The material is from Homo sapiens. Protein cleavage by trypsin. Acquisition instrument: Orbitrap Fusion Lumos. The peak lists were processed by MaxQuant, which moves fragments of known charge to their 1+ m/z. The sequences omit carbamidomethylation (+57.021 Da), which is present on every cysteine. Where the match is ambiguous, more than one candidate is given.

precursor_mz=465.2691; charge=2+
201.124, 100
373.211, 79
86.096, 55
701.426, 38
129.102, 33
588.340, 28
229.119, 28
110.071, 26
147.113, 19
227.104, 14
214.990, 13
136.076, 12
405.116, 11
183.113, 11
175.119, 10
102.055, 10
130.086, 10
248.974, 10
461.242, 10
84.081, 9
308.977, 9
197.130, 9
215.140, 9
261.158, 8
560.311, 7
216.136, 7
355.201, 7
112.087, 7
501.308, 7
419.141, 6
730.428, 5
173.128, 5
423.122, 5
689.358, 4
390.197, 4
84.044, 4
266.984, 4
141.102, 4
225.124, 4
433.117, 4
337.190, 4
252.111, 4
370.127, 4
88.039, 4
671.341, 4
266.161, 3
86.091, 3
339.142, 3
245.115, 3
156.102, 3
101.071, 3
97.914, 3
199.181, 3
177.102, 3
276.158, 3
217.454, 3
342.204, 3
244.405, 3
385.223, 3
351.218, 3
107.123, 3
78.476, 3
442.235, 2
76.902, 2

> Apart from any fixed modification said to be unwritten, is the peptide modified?
The answer is no.

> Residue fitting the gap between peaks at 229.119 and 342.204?
Gap: 113.085 | Match: leucine or isoleucine (L/I) | Residue mass: 113.084

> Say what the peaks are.
147.113 is y1 +K; 276.158 is y2 +E; 373.211 is y3 +P; 501.308 is y4 +K; 588.340 is y5 +S; 701.426 is y6 +L; 351.218 is y6^2+; 229.119 is b2 +DL; 342.204 is b3 +L; 129.102 is y1-H2O; 130.086 is y1-NH3; 355.201 is y3-H2O; 88.039 is a1; 201.124 is a2; 216.136 is internal SK; 227.104 is internal PE; 442.235 is internal SKPE; 84.044 is imm(E-H2O); 84.081 is imm(K-NH3); 86.096 is imm(L/I); 102.055 is imm(E)

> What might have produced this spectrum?
DLLSKPEK
Match probability: 0.99

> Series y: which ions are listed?
y1, y2, y3, y4, y5 and y6.

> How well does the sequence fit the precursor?
From the calculated m/z, 465.2687, an error of +0.8 ppm follows.

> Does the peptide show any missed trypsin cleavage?
No.

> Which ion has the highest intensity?
At m/z 201.124 the ion is a2, which denotes the first 2 residues (DL), charge 1+, minus CO.